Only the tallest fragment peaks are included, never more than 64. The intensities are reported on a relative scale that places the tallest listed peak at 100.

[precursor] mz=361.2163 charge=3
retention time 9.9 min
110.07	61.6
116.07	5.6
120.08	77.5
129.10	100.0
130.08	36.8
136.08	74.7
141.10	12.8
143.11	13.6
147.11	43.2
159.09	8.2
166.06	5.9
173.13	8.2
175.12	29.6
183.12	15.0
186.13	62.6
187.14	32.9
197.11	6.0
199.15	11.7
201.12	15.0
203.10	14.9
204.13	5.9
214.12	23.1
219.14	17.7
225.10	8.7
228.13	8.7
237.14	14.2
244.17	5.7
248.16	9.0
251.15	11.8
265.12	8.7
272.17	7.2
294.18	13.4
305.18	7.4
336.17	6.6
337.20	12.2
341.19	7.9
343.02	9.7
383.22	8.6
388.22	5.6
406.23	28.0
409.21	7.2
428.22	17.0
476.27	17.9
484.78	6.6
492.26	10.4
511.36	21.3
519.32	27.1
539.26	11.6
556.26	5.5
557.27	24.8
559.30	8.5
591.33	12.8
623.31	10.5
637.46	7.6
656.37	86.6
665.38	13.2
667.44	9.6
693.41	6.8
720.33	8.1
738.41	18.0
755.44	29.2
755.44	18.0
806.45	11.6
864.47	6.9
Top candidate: LNVVHITGTK
Certainty: 99%
Chemical formula: C48H84N14O14 | Calculated mass: 1080.6291 Da | Error: -1.9 ppm | Matched intensity: 27% | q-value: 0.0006 | Measured neutral mass: 1080.627 Da | Residues whose order the peaks leave open: none
Fragment ions:
110.07	61.6 "immonium H"
116.07	5.6 "y2-NH3++"
120.08	77.5 "n/a"
129.10	100.0 "n/a"
130.08	36.8 "n/a"
136.08	74.7 "n/a"
141.10	12.8 "n/a"
143.11	13.6 "n/a"
147.11	43.2 "y1"
159.09	8.2 "n/a"
166.06	5.9 "n/a"
173.13	8.2 "n/a"
175.12	29.6 "n/a"
183.12	15.0 "n/a"
186.13	62.6 "n/a"
187.14	32.9 "n/a"
197.11	6.0 "n/a"
199.15	11.7 "n/a"
201.12	15.0 "n/a"
203.10	14.9 "n/a"
204.13	5.9 "n/a"
214.12	23.1 "n/a"
219.14	17.7 "n/a"
225.10	8.7 "n/a"
228.13	8.7 "b2"
237.14	14.2 "n/a"
244.17	5.7 "n/a"
248.16	9.0 "y2"
251.15	11.8 "n/a"
265.12	8.7 "n/a"
272.17	7.2 "n/a"
294.18	13.4 "n/a"
305.18	7.4 "y3"
336.17	6.6 "n/a"
337.20	12.2 "n/a"
341.19	7.9 "n/a"
343.02	9.7 "n/a"
383.22	8.6 "n/a"
388.22	5.6 "y4-H2O"
406.23	28.0 "y4"
409.21	7.2 "n/a"
428.22	17.0 "n/a"
476.27	17.9 "y9-NH3++"
484.78	6.6 "y9++"
492.26	10.4 "n/a"
511.36	21.3 "n/a"
519.32	27.1 "y5"
539.26	11.6 "n/a"
556.26	5.5 "n/a"
557.27	24.8 "n/a"
559.30	8.5 "n/a"
591.33	12.8 "n/a"
623.31	10.5 "n/a"
637.46	7.6 "n/a"
656.37	86.6 "y6"
665.38	13.2 "n/a"
667.44	9.6 "n/a"
693.41	6.8 "n/a"
720.33	8.1 "n/a"
738.41	18.0 "y7-NH3"
755.44	29.2 "n/a"
755.44	18.0 "y7"
806.45	11.6 "n/a"
864.47	6.9 "n/a"

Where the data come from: Proteolysis was carried out with trypsin.